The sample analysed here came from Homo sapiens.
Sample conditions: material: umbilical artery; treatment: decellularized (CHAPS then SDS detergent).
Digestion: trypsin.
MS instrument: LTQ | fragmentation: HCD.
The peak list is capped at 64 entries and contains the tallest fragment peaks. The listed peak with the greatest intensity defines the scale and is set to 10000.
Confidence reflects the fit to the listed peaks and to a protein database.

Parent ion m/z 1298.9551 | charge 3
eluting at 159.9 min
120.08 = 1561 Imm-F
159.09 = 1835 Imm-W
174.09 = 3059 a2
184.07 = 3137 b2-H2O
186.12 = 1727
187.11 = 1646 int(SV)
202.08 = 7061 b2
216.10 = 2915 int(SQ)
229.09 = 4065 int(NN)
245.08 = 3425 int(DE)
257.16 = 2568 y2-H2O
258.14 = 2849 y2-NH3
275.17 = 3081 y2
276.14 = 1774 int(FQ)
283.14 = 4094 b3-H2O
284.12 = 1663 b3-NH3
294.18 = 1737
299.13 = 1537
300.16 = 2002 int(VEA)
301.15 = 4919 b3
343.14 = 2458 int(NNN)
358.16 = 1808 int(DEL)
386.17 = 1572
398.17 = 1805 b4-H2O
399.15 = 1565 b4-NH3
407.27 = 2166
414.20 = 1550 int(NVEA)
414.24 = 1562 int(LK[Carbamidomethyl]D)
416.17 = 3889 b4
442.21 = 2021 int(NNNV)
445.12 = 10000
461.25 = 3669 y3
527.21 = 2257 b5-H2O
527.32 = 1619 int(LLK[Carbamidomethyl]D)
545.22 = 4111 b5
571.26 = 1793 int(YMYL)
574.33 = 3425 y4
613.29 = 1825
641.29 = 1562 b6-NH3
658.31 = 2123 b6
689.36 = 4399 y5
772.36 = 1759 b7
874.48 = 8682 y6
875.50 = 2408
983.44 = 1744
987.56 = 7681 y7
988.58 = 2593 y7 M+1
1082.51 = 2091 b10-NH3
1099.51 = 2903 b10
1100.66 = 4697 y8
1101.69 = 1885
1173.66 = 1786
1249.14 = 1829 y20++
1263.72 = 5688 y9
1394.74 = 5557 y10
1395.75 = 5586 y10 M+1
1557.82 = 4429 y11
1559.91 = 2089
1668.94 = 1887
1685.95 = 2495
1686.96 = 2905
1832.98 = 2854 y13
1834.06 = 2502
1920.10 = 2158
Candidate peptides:
- NSVDELNNNVEAVSQTSSSSFQYMYLLK[Carbamidomethyl]DLWQK, probability 75%
- something unlisted, probability 25%
Precursor neutral mass: 3893.843 Da